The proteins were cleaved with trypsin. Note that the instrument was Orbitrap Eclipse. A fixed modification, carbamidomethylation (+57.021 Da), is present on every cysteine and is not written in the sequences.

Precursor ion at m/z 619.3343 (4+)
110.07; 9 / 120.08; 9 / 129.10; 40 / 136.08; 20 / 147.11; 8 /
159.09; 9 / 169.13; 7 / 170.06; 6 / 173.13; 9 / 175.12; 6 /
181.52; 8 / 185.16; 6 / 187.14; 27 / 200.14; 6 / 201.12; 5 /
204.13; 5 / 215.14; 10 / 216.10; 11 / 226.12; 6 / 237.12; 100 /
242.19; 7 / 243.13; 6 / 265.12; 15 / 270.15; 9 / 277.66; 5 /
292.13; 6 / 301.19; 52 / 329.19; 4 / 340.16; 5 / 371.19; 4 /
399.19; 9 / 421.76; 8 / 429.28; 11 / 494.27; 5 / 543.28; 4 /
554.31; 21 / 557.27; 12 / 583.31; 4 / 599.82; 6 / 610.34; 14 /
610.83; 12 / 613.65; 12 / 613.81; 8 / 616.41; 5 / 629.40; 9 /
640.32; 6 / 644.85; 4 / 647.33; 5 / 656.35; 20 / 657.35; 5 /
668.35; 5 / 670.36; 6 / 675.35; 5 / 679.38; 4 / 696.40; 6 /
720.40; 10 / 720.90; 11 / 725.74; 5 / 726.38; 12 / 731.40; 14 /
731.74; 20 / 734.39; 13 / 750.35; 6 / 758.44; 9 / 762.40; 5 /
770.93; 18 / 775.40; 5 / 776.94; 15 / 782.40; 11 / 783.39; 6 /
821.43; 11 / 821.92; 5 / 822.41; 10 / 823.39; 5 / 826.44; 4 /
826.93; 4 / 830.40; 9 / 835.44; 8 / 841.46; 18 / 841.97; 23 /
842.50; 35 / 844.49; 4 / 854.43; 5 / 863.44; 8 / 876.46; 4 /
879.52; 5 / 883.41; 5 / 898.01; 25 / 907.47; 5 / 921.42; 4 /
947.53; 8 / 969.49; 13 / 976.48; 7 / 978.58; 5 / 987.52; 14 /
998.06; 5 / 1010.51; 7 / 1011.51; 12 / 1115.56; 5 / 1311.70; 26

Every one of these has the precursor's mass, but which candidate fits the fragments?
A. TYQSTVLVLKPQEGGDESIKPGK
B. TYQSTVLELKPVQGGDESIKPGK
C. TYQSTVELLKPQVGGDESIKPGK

The answer is B. b and y ion matches: 13 for A, 18 for B and 16 for C.

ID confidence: 99%
Peak annotations:
237.12 → a2
301.19 → y3
129.10 → y1-H2O
1311.70 → y13
898.01 → y17++
841.97 → y16++ M+1
136.08 → Imm-Y
656.35 → y13++
841.46 → y16++
265.12 → b2
776.94 → y15++
987.52 → y10
969.49 → y10-H2O
429.28 → y4
720.90 → y14++ M+1
720.40 → y14++
629.40 → y6
758.44 → y7
947.53 → y18++
147.11 → y1
998.06 → y19++
775.40 → b7-H2O
204.13 → y2
1115.56 → y11
494.27 → y10++